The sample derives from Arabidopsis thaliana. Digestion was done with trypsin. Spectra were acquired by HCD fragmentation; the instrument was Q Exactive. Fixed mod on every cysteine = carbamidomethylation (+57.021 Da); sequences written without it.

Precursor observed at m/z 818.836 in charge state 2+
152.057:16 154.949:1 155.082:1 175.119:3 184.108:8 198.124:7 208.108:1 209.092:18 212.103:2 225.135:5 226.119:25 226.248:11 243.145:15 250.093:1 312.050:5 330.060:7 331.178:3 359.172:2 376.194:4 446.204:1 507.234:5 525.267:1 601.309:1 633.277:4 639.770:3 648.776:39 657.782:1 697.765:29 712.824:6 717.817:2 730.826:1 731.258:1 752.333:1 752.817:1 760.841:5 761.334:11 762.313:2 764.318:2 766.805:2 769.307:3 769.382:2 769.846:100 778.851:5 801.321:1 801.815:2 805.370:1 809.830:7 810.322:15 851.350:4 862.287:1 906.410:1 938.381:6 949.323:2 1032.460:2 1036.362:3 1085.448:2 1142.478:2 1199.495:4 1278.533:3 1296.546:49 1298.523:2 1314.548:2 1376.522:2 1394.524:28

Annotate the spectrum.
175.119	y1
376.194	y4
507.234	y5
731.258	y7
862.287	y8
949.323	y9
1036.362	y10
1394.524	y14
697.765	y14 2+
243.145	b2
601.309	b6
906.410	b9
633.277	y7-H3PO4
764.318	y8-H3PO4
851.350	y9-H3PO4
938.381	y10-H3PO4
1085.448	y11-H3PO4
1142.478	y12-H3PO4
1199.495	y13-H3PO4
1296.546	y14-H3PO4
1376.522	y14-H2O
648.776	y14-H3PO4 2+
712.824	y15-H3PO4 2+
225.135	b2-H2O
226.119	b2-NH3
1032.460	b11-H3PO4
769.846	prec-H3PO4 2+
809.830	prec-H2O 2+
810.322	prec-NH3 2+
155.082	internal PG
212.103	internal PGG
359.172	internal PGGF
446.204	internal PGGFS

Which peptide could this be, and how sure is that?
NKPGGFSSMGS[Phospho]MGSGR
Posterior probability: 0.99

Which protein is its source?
Coatomer subunit delta (At5g05010, Q93Y22), residues 174 to 189; it is shared, with other genes numbering 1.

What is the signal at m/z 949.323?
The peak at m/z 949.323 belongs to y9, i.e. the last 9 residues (SMGSMGSGR), charge 1+.

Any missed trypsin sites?
None were missed.